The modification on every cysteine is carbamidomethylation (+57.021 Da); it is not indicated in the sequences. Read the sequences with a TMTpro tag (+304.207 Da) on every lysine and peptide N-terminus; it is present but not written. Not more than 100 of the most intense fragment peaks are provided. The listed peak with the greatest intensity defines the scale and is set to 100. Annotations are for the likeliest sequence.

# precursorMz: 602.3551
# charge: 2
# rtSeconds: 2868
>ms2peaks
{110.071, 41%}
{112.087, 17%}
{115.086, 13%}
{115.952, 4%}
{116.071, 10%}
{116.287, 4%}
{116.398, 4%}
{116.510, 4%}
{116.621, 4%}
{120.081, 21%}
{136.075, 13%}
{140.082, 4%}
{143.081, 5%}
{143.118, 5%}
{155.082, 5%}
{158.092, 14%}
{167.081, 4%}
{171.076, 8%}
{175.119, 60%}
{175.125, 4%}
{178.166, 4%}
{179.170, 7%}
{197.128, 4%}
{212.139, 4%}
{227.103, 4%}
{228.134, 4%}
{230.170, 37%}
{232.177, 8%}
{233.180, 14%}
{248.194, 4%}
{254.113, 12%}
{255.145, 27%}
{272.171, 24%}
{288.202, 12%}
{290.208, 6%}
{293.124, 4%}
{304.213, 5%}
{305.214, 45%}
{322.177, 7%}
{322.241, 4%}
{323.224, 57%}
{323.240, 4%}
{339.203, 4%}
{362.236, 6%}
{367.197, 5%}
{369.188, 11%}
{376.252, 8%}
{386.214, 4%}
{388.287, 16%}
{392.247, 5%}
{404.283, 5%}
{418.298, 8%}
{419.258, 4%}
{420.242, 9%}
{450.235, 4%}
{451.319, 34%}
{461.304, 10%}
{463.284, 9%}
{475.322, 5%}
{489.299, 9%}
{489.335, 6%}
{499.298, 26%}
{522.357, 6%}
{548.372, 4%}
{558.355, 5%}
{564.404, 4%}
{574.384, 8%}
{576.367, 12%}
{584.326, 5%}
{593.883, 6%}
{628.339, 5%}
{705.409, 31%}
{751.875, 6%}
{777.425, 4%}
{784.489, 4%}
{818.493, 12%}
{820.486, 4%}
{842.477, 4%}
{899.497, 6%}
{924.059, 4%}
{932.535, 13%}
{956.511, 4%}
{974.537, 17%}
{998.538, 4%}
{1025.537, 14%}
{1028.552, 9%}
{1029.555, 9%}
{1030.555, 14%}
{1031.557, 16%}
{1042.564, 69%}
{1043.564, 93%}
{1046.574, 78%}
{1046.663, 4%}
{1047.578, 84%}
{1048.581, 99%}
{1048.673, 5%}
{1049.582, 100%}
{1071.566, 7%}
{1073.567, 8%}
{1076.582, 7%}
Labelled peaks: {"y1": 175.119, "intact tag": 305.214, "b4": 705.409, "y2-NH3": 255.145, "y4": 499.298, "y2": 272.171, "imm. R-NH3": 112.087, "y1-NH3": 158.092, "b6": 932.535, "b5": 818.493, "b3": 576.367, "y3-NH3": 369.188, "b2": 463.284, "b1": 362.236, "y5": 628.339, "b3-H2O": 558.355, "y3": 386.214, "a3": 548.372, "y7": 842.477}
Possible identities:
1) GTIEINPR (near certain, 99%)
Modified residues: only the fixed ones; Error: +1.1 ppm; Intensity explained: 22%; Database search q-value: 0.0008; Protein match: Quinone oxidoreductase (CRYZ, Q08257); Measured neutral mass: 1202.696 Da; Order taken from the database: none

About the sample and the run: Sample species: Homo sapiens. Peptides were produced with trypsin as the protease. Recorded with HCD fragmentation (instrument: Orbitrap Exploris 480).